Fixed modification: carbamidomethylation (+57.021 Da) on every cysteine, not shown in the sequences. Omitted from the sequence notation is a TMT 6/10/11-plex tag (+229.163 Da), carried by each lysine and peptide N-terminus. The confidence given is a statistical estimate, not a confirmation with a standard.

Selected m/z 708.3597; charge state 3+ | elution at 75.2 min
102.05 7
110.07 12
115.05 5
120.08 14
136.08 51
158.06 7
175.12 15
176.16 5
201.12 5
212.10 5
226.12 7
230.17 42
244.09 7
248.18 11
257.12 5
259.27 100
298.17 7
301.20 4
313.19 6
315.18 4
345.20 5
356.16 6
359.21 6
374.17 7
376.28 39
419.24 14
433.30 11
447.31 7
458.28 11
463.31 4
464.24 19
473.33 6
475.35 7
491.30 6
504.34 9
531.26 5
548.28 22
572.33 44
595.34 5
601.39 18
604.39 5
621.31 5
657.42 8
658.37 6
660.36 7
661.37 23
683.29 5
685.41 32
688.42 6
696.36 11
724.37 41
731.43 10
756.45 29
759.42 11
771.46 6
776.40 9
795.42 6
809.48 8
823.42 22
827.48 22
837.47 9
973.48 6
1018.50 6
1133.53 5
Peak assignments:
* 175.12 = y1
* 226.12 = y3 2+
* 548.28 = y4
* 661.37 = y5
* 776.40 = y6
* 1018.50 = y8
* 1133.53 = y9
* 359.21 = b1
* 458.28 = b2
* 572.33 = b3
* 685.41 = b4
* 756.45 = b5
* 827.48 = b6
* 531.26 = y4-NH3
* 809.48 = b6-H2O
* 657.42 = a4
* 374.17 = internal-PFE
* 102.05 = Imm-E
* 120.08 = Imm-F
* 136.08 = Imm-Y
* 230.17 = whole tag
Peptide: EVNLAAYDNQDLPFER, 99%
Modifications: only the fixed ones; Precursor mass error: +1.8 ppm; Explained intensity: 43%; Bond coverage: 13 of 15; Taxon: Bacillus subtilis; Precursor neutral mass: 2122.057 Da; Residues whose order the peaks leave open: N9-Q10, F14-E15

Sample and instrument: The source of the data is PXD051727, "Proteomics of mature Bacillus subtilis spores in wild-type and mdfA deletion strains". organism=Bacillus subtilis PY79. Recorded for this sample: strain: PY79; material: mature spores; extract: high pH reversed-phase peptide fraction; fraction: 2. For digestion, trypsin was used. Note that the instrument was Orbitrap Fusion.